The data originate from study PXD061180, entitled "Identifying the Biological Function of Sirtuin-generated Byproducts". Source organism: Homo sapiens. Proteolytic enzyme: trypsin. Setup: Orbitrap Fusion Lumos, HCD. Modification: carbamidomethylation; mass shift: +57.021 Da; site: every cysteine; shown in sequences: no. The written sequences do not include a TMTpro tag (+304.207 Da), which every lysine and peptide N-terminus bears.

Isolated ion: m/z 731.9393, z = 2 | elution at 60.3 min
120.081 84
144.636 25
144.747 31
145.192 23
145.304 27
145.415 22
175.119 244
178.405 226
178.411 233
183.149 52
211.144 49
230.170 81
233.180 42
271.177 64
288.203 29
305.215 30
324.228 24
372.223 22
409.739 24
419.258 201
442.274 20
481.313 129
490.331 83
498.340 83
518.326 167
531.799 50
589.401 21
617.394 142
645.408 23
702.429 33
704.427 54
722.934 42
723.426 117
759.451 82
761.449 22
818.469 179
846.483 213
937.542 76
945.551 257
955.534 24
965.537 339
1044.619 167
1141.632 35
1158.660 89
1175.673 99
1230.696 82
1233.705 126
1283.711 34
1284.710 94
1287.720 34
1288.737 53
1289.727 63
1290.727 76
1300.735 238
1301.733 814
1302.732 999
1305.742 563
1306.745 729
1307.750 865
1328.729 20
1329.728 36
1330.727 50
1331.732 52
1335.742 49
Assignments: 175.119 = y1, 288.203 = y2, 498.340 = y4, 645.408 = y5, 702.429 = y6, 759.451 = y7, 846.483 = y8, 945.551 = y9, 1044.619 = y10, 419.258 = b1, 518.326 = b2, 617.394 = b3, 704.427 = b4, 761.449 = b5, 818.469 = b6, 965.537 = b7, 1175.673 = b9, 271.177 = y2-NH3, 481.313 = y4-NH3, 490.331 = a2, 589.401 = a3, 937.542 = a7, 722.934 = p-H2O 2+, 723.426 = p-NH3 2+, 324.228 = PII internal, 120.081 = immonium F, 305.215 = cleaved tag
Rank 1: NVVSGGFPIIR
Posterior probability: 99%
PTMs: only the fixed ones
Molecular formula: C61[13C]7H112N16[15N]2O17
Monoisotopic mass: 1461.8628 Da
Intensity explained: 33%
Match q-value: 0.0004
Protein: F-box only protein 3 (FBXO3, Q9UK99)
Protein's organism: Homo sapiens
Observed mass: 1461.864 Da